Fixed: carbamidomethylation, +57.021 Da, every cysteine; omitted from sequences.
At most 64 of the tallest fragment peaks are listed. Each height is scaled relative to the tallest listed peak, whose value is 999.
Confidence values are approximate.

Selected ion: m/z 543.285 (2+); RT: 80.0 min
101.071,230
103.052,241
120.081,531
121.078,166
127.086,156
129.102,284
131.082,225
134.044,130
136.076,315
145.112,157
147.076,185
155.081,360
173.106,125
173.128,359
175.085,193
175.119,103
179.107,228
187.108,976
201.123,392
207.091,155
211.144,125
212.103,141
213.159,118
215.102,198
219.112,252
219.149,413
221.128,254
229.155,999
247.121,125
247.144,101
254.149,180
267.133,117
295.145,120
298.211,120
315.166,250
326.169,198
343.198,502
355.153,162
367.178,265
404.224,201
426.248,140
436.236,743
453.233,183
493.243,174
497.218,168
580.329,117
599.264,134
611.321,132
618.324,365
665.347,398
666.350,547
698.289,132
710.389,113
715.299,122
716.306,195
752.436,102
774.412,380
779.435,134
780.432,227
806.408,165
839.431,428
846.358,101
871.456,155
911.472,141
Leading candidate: DVPGVVDQTR
Confidence: confident
Modifications: none
Intensity explained: 21%
Cleavages seen: 5 of 9
Observed mass: 1084.555 Da
Peak identities:
187.108: a2+
436.236: y8++
774.412: y7+
618.324: y5+
101.071: imm(Q)
404.224: y3+
215.102: b2+
871.456: y8+
175.119: y1+

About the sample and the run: This sample is of Physcomitrium patens origin. Sample conditions: material: protonema; treatment: high light; time: 1 h; mixed genotypes: wild type background (plastid roGFP2 sensor line) and gr1 knockout. The digesting enzyme was trypsin. Measured on Q Exactive (HCD).